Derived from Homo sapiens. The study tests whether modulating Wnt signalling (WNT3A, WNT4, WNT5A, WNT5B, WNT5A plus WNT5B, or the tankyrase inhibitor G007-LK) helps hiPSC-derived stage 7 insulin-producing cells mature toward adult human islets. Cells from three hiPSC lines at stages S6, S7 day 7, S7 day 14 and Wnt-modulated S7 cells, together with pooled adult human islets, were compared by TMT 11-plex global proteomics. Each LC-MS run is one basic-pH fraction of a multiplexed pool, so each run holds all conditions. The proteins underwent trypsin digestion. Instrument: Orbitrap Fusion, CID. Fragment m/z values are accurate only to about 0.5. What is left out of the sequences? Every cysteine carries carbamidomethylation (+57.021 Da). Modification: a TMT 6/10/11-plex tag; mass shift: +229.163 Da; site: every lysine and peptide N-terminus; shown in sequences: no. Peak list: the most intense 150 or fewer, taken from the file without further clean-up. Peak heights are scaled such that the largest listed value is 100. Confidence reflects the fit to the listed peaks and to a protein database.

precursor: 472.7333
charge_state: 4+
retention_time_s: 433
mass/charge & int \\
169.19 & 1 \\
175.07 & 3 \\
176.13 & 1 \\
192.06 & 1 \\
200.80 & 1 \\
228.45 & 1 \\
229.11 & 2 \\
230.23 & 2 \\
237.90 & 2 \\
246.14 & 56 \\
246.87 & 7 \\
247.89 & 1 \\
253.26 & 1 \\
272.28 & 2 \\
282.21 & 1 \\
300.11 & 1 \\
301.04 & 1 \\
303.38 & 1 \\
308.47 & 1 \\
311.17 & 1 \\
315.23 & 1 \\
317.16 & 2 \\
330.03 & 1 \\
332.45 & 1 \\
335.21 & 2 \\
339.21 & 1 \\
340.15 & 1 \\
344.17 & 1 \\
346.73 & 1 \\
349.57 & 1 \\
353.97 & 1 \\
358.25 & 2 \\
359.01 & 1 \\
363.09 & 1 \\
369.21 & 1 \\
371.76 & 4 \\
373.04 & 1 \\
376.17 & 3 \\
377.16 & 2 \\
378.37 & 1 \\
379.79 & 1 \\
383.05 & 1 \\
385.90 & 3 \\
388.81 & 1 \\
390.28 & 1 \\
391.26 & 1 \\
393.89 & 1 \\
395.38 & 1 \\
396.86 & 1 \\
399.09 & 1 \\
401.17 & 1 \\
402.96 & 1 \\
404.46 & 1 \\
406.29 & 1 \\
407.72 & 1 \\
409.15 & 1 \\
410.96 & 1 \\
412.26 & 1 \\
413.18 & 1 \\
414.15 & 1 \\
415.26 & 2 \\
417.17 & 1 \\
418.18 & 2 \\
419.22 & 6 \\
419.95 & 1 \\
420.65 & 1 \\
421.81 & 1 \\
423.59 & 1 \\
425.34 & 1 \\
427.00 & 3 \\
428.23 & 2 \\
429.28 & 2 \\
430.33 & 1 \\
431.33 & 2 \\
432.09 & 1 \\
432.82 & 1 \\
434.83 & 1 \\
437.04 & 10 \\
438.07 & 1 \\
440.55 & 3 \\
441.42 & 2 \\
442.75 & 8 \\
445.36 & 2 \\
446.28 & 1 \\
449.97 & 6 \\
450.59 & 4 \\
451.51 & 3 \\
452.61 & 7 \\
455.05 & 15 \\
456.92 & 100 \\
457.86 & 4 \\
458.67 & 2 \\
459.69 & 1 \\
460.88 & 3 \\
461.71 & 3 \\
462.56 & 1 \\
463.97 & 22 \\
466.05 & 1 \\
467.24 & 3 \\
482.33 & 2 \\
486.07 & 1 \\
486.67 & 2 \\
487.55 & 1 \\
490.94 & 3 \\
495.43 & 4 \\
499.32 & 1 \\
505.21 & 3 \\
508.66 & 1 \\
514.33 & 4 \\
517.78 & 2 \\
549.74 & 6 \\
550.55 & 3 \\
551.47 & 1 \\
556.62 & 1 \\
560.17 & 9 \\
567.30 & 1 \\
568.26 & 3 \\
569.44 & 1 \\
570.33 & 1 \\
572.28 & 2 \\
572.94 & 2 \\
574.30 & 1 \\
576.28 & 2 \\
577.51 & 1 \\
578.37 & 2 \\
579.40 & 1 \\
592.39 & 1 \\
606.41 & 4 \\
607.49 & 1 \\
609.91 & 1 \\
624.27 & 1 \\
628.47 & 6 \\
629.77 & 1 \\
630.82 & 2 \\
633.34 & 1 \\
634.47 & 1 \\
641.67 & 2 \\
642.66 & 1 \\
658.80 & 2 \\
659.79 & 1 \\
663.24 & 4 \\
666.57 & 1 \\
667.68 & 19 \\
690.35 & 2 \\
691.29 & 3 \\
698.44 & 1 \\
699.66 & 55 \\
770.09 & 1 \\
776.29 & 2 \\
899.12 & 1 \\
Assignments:
y(1) 175.07
y(3)++ 246.14
y(8)++ 495.43
b(6)++ 514.33
b(7)++ 549.74
y(9)++ 560.17
y(10)++ 628.47
b(10)++ 699.66
Suggested sequence: M[+15.9949]QQHEQALADCRR, secure
Theoretical neutral mass: 1886.9042 Da; Explained intensity: 27%; Backbone bonds with an ion: 7 of 12; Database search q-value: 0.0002; Protein's organism: Homo sapiens; Order not fixed by the main ion series: M1-Q3, L8-D10, C11-R12